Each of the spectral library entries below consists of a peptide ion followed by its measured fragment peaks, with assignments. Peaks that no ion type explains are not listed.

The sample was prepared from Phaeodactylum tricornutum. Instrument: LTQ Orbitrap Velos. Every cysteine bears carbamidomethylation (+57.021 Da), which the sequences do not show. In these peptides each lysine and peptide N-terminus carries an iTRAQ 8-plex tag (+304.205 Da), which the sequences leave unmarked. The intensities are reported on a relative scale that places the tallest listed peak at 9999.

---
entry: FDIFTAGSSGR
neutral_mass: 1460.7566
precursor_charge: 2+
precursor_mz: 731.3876
peak_list:
  158.093: 843  # y(1)-NH3
  175.119: 1828  # y(1)
  305.216: 1070  # whole tag
  424.286: 998  # a(1)
  452.279: 3030  # b(1)
  463.227: 1668  # y(5)
  534.265: 1740  # y(6)
  567.306: 9242  # b(2)
  635.311: 3558  # y(7)
  680.390: 2470  # b(3)
  722.378: 1870  # prec-H2O++
  782.380: 4738  # y(8)
  827.457: 1724  # b(4)
  895.464: 9999  # y(9)
  928.510: 837  # b(5)
  993.471: 638  # y(10)-NH3
  1010.492: 8709  # y(10)
Reliability: 0.99